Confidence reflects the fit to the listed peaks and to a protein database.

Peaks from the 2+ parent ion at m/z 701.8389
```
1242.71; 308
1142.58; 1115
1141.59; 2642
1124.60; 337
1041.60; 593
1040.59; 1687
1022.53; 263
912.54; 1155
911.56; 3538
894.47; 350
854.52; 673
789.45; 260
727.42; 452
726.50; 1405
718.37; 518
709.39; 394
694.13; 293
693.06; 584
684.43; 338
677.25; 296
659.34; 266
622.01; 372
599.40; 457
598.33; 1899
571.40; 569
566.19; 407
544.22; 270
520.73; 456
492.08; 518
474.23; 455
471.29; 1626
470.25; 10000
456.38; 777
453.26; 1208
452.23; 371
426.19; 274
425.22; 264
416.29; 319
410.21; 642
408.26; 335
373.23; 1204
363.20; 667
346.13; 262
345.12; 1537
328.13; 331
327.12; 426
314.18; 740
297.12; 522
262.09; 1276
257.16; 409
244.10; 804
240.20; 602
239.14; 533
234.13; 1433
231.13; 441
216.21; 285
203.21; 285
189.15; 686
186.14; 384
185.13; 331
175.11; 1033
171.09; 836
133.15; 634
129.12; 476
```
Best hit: C[Carbamidomethyl]TTEGQQKPPTR - confident, 99%
Calculated mass: 1401.6671 Da | Explained intensity: 77% | Bond coverage: 10 of 11 | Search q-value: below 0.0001 | Organism: Homo sapiens | Order not shown by the fragments: P10-T11
Identified fragments:
133.15	a1
175.11	y1
234.13	a2
244.10	b2-18
262.09	b2
345.12	b3-18
363.20	b3
373.23	y3
452.23	y4-18
453.26	y4-17
456.38	y8^2
470.25	y4
471.29	y4 isotope
474.23	b4-18
492.08	b4
571.40	y10^2
598.33	y5
599.40	y5 isotope
622.01	y11^2
659.34	b6-18
677.25	b6
709.39	y6-17
726.50	y6
727.42	y6 isotope
854.52	y7
894.47	y8-17
911.56	y8
912.54	y8 isotope
1022.53	y9-18
1040.59	y9
1041.60	y9 isotope
1124.60	y10-17
1141.59	y10
1142.58	y10 isotope
1242.71	y11

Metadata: The sample under study is from Homo sapiens. Conditions of this sample: run type: fraction series; strain: HCCLM3; material: cultured cells; health: hepatocellular carcinoma; medium: DMEM with 10% fetal bovine serum; extract: whole-cell lysate tryptic peptides, high-pH reversed-phase fractionated; fraction: 1. Enzymatic digestion was performed using trypsin. Setup: Q Exactive HF, HCD. MS2 resolution: low (0.5 m/z tolerance).